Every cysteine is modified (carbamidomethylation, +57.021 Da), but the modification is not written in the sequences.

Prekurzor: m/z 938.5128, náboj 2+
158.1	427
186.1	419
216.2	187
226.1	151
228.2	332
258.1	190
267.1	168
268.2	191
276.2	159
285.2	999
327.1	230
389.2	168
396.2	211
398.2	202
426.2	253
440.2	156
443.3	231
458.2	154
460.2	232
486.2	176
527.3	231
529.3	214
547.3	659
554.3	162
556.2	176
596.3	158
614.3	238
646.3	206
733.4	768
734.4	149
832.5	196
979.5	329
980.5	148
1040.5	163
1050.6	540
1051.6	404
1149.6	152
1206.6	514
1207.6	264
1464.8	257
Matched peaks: {"158.1": "a2", "186.1": "b2", "258.1": "y2-H2O", "267.1": "b3-H2O", "268.2": "b3-NH3", "276.2": "y2", "285.2": "b3", "389.2": "y3", "396.2": "b4-NH3", "443.3": "y4-NH3", "460.2": "y4", "529.3": "a6 or y5-H2O", "547.3": "y5", "646.3": "y6", "733.4": "y7", "734.4": "y7 M+1", "832.5": "y8", "979.5": "y9", "980.5": "y9 M+1", "1050.6": "y10", "1051.6": "y10 M+1", "1149.6": "y11", "1206.6": "y12", "1207.6": "y12 M+1"}
Leading candidate: NAVQSGLGVAFVSVSAIEK
Chance of being right: 99%
Mods: none
Source protein: Transcriptional regulator, LysR family (Tery_2009, Q113R7)
Residues: 240-258
Measured neutral mass: 1875.011 Da
Residues the ladder does not order: N1-A2, Q4-L7, E18-K19

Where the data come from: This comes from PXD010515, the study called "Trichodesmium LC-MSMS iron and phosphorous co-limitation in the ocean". Organism of origin: Trichodesmium erythraeum IMS101. Conditions of this sample: strain: IMS101. Digest: trypsin. Instrument for these spectra: Orbitrap Fusion. Fragments were measured at unit resolution, so match them within 0.5 m/z.